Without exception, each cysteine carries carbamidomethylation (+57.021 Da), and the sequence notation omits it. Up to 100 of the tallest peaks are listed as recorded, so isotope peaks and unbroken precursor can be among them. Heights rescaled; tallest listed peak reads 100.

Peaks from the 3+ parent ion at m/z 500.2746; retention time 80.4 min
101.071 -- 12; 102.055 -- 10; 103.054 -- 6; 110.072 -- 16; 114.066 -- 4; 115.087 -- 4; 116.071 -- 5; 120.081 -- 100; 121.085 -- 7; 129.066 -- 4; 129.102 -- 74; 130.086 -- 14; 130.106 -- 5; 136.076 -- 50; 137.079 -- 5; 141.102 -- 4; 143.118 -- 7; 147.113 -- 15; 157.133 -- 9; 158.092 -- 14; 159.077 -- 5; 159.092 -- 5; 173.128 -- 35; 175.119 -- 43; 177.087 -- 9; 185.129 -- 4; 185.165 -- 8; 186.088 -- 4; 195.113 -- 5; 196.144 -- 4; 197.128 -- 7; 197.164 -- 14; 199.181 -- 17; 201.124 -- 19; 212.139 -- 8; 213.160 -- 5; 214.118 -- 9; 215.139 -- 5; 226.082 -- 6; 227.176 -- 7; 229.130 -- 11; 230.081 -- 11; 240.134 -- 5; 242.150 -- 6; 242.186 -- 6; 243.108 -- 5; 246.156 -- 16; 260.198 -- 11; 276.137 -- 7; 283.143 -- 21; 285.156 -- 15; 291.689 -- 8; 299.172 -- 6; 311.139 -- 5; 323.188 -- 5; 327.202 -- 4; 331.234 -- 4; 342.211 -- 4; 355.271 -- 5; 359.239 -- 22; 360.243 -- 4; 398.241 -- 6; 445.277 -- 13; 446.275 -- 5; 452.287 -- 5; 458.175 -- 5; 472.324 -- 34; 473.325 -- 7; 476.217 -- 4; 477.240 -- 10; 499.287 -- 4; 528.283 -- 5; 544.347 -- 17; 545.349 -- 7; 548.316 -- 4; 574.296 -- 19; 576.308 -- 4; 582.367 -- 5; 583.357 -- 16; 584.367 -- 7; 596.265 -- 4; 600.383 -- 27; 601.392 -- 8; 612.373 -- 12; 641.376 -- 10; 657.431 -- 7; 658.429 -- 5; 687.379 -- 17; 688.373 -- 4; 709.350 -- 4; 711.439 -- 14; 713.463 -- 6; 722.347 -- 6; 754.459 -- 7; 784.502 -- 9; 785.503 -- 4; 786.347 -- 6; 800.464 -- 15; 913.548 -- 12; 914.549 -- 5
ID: FYM(ox)KEAIQLIAR, probability 0.99
Modifications: oxidation on M3
Calculated mass: 1497.8014 Da
Backbone bonds with an ion: 10 of 11
Source protein: Phosphoglucomutase-1 (PGM1, P36871)
Location: 65-76
Species: Homo sapiens
Precursor neutral mass: 1497.802 Da
Order not fixed by the main ion series: F1-Y2
Matched peaks: 101.07 (imm Q) | 102.06 (imm E) | 120.08 (imm F) | 121.09 (imm F iso1) | 136.08 (imm Y) | 137.08 (imm Y iso1) | 158.09 (y1-NH3) | 175.12 (y1) | 229.13 (y2-NH3) | 246.16 (y2) | 283.14 (a2) | 311.14 (b2) | 342.21 (y3-NH3) | 359.24 (y3) | 360.24 (y3 iso1) | 458.18 (b3) | 472.32 (y4) | 473.33 (y4 iso1) | 476.22 (internal M(ox)KEA) | 583.36 (y5-NH3) | 600.38 (y5) | 601.39 (y5 iso1) | 713.46 (y6) | 722.35 (b6-CH4SO) | 784.50 (y7) | 785.50 (y7 iso1) | 786.35 (b6) | 913.55 (y8) | 914.55 (y8 iso1)

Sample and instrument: Species: Homo sapiens. Sample conditions: material: primary fibroblasts; treatment: interleukin 1-beta; extract: cytoplasmic fraction; method: Q Exactive, data-dependent, label-free. Protease: trypsin. Fragmented using HCD.